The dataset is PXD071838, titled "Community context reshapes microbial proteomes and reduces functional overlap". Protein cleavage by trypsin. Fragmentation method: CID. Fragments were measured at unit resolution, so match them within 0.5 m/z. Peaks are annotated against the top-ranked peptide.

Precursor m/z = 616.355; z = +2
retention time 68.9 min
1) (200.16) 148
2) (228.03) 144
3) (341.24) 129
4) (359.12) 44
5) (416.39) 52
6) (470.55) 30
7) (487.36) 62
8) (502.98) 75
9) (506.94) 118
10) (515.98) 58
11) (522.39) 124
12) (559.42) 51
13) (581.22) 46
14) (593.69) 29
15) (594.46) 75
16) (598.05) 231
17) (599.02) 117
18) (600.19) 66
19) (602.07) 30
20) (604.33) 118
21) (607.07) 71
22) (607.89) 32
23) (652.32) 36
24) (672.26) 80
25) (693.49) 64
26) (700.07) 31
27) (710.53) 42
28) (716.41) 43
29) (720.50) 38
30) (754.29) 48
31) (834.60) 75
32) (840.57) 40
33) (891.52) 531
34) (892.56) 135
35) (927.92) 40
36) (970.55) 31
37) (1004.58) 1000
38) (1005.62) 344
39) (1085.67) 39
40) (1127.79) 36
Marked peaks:
1004.58  y9
891.52  y8
1005.62  y9 13C
200.16  a2
228.03  b2
892.56  y8 13C
341.24  b3
522.39  y4
604.33  y5-NH3
834.60  y7
502.98  y9++
594.46  b6-NH3
693.49  b7-NH3
559.42  y10++
710.53  b7
840.57  b8-NH3
1085.67  b10
720.50  y6
970.55  b9
Proposed sequence: NILGNVVFLDK - almost certain, 99%
Modified residues: none
Calculated monoisotopic mass: 1230.6972 Da
Matched intensity: 71%
Bonds covered: 8 of 10
Source protein: Twitching motility protein PilT (SAMN02745229_01087, A0A1M5WPM0)
Order not shown by the fragments: F8-L9